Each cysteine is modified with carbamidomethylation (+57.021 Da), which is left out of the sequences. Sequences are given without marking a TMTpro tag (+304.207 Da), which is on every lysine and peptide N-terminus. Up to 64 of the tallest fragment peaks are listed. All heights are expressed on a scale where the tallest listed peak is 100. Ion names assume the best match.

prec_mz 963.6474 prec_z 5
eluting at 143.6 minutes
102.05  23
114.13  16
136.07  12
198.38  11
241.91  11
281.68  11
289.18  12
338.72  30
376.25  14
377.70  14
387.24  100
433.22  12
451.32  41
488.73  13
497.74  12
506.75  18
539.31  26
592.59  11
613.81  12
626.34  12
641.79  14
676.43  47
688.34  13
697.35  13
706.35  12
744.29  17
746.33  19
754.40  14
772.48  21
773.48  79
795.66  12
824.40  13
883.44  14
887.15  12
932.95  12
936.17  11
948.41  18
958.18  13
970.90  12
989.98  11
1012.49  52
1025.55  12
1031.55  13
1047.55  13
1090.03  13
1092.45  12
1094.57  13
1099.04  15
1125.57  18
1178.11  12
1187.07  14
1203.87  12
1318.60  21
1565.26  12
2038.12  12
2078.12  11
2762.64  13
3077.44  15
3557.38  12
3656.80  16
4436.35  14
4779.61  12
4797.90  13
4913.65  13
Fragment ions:
immonium E 102.05
immonium Y 136.07
y2-17^2 281.68
y3^2 338.72
b1 376.25
y4^2 387.24
y1 451.32
b2 539.31
b3 626.34
y3 676.43
b4 754.40
y4 773.48
b5 883.44
b6 1012.49
y15-18^2 1090.03
y15^2 1099.04
b7 1125.57
Best hit: AYSQEEITQGFEETGDTLY(+79.97)APY(+79.97)STHFQLQNQPPQK
Probability: 55%
Other candidates: AYSQEEITQGFEET(+79.97)GDTLYAPY(+79.97)STHFQLQNQPPQK (prob. 5%); AYSQEEITQGFEETGDT(+79.97)LYAPY(+79.97)STHFQLQNQPPQK (prob. 5%); other (prob. 35%)

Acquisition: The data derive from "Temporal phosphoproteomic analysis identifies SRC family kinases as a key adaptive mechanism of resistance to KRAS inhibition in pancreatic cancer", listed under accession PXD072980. The sample was sourced from Homo sapiens. Recorded for this sample: strain: Panc 04.03; material: pancreatic cancer cells. Protease: trypsin. The measurements used Orbitrap Exploris 480 as the mass spectrometer and HCD for fragmentation.